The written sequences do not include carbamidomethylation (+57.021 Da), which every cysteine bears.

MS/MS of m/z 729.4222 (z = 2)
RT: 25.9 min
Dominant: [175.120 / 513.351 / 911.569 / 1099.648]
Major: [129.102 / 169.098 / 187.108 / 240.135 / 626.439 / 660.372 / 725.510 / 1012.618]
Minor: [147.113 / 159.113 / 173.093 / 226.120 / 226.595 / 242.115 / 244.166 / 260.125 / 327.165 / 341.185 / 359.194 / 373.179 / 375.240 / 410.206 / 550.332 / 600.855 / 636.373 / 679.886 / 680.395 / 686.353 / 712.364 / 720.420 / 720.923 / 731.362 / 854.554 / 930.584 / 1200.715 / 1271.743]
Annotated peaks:
175.120: y1
513.351: y4
626.439: y5
725.510: y6
854.554: y7
911.569: y8
1012.618: y9
1099.648: y10
550.332: y10 2+
1200.715: y11
600.855: y11 2+
1271.743: y12
636.373: y12 2+
679.886: y13 2+
187.108: b2
359.194: b4
169.098: b2-H2O
240.135: b3-H2O
341.185: b4-H2O
159.113: a2
720.420: p-H2O 2+
720.923: p-NH3 2+
173.093: int(AT)
242.115: int(SAT-H2O)
260.125: int(SAT)
Best hit: VSATSTGEVLPIKR
Confidence: high, 99%
Modified residues: none
Formula: C63H112N18O21
Theoretical neutral mass: 1456.8249 Da
Share of listed intensity explained: 72%
Backbone bonds with an ion: 11 of 13
Protein: Photosystem I reaction center subunit VI-1, chloroplastic (PSAH1, Q9SUI7)
Termini: one end was not made by the enzyme

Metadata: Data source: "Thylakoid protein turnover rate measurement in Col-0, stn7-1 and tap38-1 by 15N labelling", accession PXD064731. The sample was taken from Arabidopsis thaliana. Sample conditions: strain: Col-0; genotype: wild type; treatment: 15N metabolic labelling. Cleaved with trypsin. Which instrument and fragmentation? Orbitrap Exploris 240 and HCD.